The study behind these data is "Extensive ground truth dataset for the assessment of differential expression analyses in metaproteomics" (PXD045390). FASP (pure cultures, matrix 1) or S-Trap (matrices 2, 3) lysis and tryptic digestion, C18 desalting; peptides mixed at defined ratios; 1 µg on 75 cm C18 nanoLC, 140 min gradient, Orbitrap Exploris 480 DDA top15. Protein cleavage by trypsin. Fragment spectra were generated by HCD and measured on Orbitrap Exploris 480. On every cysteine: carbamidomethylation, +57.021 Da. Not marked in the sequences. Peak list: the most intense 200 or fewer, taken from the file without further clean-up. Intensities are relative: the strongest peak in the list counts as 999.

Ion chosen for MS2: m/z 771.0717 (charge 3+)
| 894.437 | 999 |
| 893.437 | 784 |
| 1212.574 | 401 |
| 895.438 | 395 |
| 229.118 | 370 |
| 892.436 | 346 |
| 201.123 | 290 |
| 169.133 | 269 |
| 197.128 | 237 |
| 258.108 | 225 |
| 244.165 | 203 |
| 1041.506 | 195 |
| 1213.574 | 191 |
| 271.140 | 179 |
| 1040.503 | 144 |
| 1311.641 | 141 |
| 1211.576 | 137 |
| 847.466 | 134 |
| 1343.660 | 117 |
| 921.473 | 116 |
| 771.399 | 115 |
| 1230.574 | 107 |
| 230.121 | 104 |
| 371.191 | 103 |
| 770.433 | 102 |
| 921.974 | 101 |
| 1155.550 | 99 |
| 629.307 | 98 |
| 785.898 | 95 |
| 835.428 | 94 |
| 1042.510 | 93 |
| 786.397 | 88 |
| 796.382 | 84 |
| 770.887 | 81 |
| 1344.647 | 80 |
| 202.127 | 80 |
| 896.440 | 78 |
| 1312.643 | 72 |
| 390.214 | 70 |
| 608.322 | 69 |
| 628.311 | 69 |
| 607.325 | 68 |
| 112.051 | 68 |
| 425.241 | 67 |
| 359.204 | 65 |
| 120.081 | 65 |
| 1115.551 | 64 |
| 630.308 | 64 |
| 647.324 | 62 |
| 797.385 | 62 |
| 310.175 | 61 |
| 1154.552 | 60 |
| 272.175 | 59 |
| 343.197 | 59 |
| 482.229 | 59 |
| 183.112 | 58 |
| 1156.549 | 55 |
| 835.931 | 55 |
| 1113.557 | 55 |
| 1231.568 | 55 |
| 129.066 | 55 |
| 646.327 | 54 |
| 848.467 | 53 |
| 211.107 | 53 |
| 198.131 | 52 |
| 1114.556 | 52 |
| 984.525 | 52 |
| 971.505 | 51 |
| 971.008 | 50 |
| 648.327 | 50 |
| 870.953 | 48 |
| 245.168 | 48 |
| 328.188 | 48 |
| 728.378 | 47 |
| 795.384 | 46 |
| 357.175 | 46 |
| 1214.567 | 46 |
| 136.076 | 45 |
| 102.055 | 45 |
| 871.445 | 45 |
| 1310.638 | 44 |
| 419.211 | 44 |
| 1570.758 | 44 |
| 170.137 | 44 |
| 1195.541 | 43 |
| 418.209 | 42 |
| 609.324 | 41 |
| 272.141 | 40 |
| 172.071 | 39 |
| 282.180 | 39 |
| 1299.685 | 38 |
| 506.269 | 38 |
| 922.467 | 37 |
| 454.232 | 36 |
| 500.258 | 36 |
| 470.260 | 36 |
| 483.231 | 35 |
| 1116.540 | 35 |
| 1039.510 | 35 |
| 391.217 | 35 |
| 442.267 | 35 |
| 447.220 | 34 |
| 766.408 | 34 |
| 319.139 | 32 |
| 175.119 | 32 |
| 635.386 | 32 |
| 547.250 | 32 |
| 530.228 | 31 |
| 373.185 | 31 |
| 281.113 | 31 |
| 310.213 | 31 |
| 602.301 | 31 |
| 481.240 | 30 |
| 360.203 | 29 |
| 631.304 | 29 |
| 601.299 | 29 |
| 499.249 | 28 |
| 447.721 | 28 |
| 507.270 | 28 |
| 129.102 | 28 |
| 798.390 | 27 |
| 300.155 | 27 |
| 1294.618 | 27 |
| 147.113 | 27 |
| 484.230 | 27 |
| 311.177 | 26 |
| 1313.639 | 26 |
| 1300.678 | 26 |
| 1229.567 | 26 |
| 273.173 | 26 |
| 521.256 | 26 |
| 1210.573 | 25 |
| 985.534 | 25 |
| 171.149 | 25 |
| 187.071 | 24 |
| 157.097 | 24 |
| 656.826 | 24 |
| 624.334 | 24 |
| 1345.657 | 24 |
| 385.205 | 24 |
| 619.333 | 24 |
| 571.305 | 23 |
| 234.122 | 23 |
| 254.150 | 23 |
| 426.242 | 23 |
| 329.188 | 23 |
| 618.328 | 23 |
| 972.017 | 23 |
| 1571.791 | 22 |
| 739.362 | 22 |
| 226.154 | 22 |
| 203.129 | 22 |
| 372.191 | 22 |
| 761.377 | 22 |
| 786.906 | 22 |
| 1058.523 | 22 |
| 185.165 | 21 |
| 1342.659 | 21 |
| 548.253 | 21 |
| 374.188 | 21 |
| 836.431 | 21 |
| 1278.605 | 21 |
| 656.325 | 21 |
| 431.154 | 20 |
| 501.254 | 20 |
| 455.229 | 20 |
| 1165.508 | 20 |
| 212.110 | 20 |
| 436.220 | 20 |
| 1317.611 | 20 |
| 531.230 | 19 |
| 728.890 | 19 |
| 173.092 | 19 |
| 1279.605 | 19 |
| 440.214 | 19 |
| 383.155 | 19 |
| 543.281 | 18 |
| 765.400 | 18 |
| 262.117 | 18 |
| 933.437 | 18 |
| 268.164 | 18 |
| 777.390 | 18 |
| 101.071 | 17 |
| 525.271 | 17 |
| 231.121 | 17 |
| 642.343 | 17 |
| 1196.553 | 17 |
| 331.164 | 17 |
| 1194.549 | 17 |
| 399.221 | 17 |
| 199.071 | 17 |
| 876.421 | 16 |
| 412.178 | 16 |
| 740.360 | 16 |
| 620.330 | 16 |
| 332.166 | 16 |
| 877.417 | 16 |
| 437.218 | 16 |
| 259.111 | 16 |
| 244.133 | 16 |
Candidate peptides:
1) AGEIVTAVDGVSVEHPDALLYR [0.90]
Modifications: none; Mass error: +3.3 ppm; Cleavages seen: 14 of 21; Order not fixed by the main ion series: A1-G2, G10-V11, S12-V13, P16-D17, A18-Y21
Matched peaks:
a2: 101.071
imm(E): 102.055
b2: 129.066
imm(Y): 136.076
y1: 175.119
b3: 258.108
b3 isotope: 259.111
a4: 343.197
b4: 371.191
b4 isotope: 372.191
a5: 442.267
b5: 470.260
b6: 571.305
b7-H2O: 624.334
y5: 635.386
b7: 642.343
y13²⁺: 728.378
prec-NH3³⁺: 765.400
y14-NH3²⁺: 777.390
y14²⁺: 785.898
y14²⁺ isotope: 786.397
y14²⁺ 2nd isotope: 786.906
y15²⁺: 835.428
y15²⁺ isotope: 835.931
y15²⁺ 2nd isotope: 836.431
y7: 847.466
y7 isotope: 848.467
y16²⁺: 870.953
y17²⁺: 921.473
y17²⁺ isotope: 921.974
y18²⁺: 971.008
y18²⁺ isotope: 971.505
y8: 984.525
y8 isotope: 985.534
y9: 1113.557
y9 isotope: 1114.556
y9 2nd isotope: 1115.551
y11: 1299.685
y11 isotope: 1300.678
y14: 1570.758